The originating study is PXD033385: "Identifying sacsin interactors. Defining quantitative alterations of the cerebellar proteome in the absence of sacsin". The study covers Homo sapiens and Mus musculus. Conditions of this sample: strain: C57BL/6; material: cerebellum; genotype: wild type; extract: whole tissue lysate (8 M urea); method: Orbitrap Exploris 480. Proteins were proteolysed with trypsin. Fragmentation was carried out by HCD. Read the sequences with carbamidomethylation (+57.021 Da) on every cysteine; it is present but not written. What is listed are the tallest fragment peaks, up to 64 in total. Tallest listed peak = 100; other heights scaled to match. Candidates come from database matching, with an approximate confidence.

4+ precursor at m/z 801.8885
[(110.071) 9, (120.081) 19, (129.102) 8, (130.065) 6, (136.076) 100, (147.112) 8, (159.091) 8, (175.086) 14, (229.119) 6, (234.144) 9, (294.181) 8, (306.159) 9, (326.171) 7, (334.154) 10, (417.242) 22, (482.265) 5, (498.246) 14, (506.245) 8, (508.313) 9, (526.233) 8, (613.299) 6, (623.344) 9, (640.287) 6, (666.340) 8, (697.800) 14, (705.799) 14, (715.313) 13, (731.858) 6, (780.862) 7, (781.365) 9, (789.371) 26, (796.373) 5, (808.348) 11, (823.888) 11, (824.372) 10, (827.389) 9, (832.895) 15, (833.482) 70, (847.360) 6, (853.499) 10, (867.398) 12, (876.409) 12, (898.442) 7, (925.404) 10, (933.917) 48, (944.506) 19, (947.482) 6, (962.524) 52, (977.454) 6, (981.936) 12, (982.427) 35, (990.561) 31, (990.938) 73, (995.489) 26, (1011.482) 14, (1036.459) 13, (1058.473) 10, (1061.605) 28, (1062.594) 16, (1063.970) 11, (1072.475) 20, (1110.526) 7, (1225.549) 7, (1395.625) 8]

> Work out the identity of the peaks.
mz,ion
147.112,y1
294.181,y2
508.313,y4
623.344,y5
833.482,y7
417.242,y7++
962.524,y8
1061.605,y9
808.348,y21+++
853.499,b8
990.561,b9
666.340,b12++
731.858,b13++
789.371,b14++
832.895,b15++
876.409,b16++
933.917,b17++
990.938,b18++
1072.475,b19++
715.313,b19+++
129.102,y1-H2O
944.506,y8-H2O
780.862,b14-NH3++
823.888,b15-H2O++
824.372,b15-NH3++
867.398,b16-H2O++
925.404,b17-NH3++
981.936,b18-H2O++
982.427,b18-NH3++
1063.970,b19-NH3++
229.119,internal-VE
326.171,internal-VEP
110.071,imm(H)
120.081,imm(F)
136.076,imm(Y)
781.365,b14-NH3++ iso1

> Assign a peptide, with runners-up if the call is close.
1. QTSRVPLAHPEDMDSSDNYVEPLDTIFK - 0.90

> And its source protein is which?
Rho GTPase-activating protein 5 (Arhgap5, P97393, Mus musculus), residues 1073 to 1100.

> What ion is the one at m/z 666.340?
The identity of the m/z 666.340 peak is b12++: the first 12 residues (QTSRVPLAHPED), charge 2+.

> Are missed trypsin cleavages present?
n = 1; after R4.